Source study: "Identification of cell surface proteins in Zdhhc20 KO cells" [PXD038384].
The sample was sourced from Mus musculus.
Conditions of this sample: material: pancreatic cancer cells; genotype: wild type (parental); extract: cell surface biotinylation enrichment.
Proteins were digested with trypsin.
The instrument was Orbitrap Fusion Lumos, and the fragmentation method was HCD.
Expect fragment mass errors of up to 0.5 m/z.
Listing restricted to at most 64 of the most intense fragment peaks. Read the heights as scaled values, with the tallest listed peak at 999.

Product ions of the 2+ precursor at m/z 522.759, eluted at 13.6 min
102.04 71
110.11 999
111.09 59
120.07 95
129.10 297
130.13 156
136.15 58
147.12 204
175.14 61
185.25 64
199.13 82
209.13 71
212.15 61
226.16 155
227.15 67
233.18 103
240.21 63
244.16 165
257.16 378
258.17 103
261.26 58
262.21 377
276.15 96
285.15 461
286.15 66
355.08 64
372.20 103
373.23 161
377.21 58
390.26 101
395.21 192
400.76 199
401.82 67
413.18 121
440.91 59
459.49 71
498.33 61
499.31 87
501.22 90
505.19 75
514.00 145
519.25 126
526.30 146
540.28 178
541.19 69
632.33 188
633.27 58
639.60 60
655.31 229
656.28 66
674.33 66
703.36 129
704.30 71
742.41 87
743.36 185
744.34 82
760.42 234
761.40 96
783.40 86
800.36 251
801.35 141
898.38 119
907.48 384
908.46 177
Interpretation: HFQLEQDK - high
Mods: none
Molecular formula: C46H69N13O15
Matched intensity: 56%
Cleavages seen: 7 of 7
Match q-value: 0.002
Identified fragments: b2 = 285.15; y7 = 907.48; a2 = 257.16; y2 = 262.21; y1-H2O = 129.10; y6 = 760.42; b5 = 655.31; y1 = 147.12; b3-H2O = 395.21; y5 = 632.33; y6-NH3 = 743.36; y7 iso1 = 908.46; y2-H2O = 244.16; y3-NH3 = 373.23; b4 = 526.30; precursor-H2O^2+ = 514.00; y4 = 519.25; b3 = 413.18; b7 = 898.38; y3-H2O = 372.20; y3 = 390.26; y6 iso1 = 761.40; imm(F) = 120.07; y4-H2O = 501.22; y6-H2O = 742.41; b6 = 783.40; y6-NH3 iso1 = 744.34; b5 iso1 = 656.28; a4 = 498.33; y5 iso1 = 633.27